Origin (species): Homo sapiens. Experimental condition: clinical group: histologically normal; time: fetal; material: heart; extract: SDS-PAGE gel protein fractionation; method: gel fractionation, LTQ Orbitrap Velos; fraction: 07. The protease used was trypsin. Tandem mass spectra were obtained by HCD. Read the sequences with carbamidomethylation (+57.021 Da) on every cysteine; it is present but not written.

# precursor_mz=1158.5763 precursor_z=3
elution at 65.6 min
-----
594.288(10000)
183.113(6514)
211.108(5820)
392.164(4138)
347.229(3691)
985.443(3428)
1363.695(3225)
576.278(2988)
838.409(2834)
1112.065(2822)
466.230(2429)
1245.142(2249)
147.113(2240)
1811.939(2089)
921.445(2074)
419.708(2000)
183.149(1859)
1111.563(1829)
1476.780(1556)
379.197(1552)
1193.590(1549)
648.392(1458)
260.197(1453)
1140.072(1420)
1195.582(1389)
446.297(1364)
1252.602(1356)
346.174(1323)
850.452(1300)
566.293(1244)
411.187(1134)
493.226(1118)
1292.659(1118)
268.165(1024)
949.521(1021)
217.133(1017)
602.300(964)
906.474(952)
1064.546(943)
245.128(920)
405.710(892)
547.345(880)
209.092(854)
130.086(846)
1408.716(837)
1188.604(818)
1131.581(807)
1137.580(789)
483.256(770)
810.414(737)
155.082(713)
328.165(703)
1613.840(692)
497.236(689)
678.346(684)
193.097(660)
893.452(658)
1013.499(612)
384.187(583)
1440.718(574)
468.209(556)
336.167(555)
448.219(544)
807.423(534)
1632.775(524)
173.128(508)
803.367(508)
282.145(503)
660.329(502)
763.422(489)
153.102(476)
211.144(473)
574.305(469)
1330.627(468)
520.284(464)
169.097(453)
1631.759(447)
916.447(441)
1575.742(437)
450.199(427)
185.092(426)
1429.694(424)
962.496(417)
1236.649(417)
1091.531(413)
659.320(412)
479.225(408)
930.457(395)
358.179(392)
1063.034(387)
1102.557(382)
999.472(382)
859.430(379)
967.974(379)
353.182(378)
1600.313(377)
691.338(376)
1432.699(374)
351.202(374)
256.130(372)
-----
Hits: {"(ac)-PSPASQPFMPIGPPSEPTHLAVEDVSDTTVSLK": "98%"}
PTMs: acetylation on the N-terminus
Elemental formula: C154H241N37O52S
Precursor error: -0.0 ppm
Matched intensity: 41%
Backbone bonds with an ion: 20 of 32
Neutral mass: 3472.707 Da
Residues the ladder does not order: P1-M9, P10-I11, P14-E16, P17-T18
Ion assignments: {"y1-NH3": 130.086, "y1": 147.113, "b2-H2O": 209.092, "internal SPA": 256.130, "y2": 260.197, "internal PIG": 268.165, "internal PPS": 282.145, "internal PTH": 336.167, "y3": 347.229, "internal PASQ": 384.187, "internal PPSE": 411.187, "y4": 446.297, "internal PTHLA": 520.284, "y5": 547.345, "y6": 648.392, "y7": 763.422, "y15^2": 807.423, "y8": 850.452, "y17^2": 906.474, "y9": 949.521, "b9": 985.443, "b19^2": 999.472, "y20^2": 1063.034, "y10": 1064.546, "b21^2": 1091.531, "y21-H2O^2": 1102.557, "y21^2": 1111.563, "y21^2+i": 1112.065, "y22^2": 1140.072, "y11": 1193.590, "b11": 1195.582, "y24^2": 1245.142, "b12": 1252.602, "y12": 1292.659, "y13": 1363.695, "b14-NH3": 1429.694, "y14": 1476.780, "y15": 1613.840, "y17": 1811.939}